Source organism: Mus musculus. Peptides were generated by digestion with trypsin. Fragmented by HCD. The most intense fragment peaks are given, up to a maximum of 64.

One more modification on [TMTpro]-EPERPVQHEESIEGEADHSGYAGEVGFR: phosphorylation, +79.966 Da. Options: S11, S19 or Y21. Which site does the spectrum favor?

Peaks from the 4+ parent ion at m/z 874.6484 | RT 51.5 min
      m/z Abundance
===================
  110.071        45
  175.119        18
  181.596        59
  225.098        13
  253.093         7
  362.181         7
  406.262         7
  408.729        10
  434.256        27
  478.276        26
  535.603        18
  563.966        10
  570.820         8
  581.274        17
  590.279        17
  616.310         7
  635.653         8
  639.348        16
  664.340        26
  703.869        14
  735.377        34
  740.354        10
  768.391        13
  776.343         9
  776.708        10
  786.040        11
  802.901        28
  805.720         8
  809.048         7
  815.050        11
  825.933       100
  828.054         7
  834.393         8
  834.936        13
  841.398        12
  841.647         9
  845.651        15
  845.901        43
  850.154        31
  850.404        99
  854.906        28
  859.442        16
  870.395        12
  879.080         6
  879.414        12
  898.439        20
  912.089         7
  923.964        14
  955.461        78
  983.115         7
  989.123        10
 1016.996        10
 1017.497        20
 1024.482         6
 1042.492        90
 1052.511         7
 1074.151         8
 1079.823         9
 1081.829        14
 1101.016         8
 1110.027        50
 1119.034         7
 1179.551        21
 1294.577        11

Putting the modification on S11 matches y11++ at 590.279, y10 at 1042.492 and y11 at 1179.551; putting it on S19 does not. There is a fit between y9 at 955.461, y10 at 1042.492 and y11 at 1179.551 and S11, and none between y9 at 955.461, y10 at 1042.492 and y11 at 1179.551 and Y21. S11 is the modified position, so the peptide reads [TMTpro]-EPERPVQHEES[Phospho]IEGEADHSGYAGEVGFR.

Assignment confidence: 0.99
Peak annotations: precursor-H3PO4++++ M+1 at 850.404; y10 at 1042.492; y9 at 955.461; y3-NH3++ at 181.596; b17-H3PO4++ at 1110.027; immonium H at 110.071; y7 at 735.377; precursor-H3PO4++++ at 850.154; b11-H3PO4++ at 802.901; b1 at 434.256; y6 at 664.340; y4 at 478.276; y11 at 1179.551; y8 at 898.439; b15-H3PO4++ M+1 at 1017.497; y1 at 175.119; y11-H2O++ at 581.274; y11++ at 590.279; b8++ at 639.348; b12-H3PO4++ at 859.442; b13-H3PO4++ at 923.964; b9++ at 703.869; b10++ at 768.391; internal HS at 225.098; precursor-NH3++++ at 870.395; y12 at 1294.577; b15-H3PO4++ at 1016.996; b4++ at 408.729; y15++ at 776.343; b7++ at 570.820; b16-H3PO4++ at 1052.511; internal DH at 253.093; y3-NH3 at 362.181; a1 at 406.262; y10-H2O at 1024.482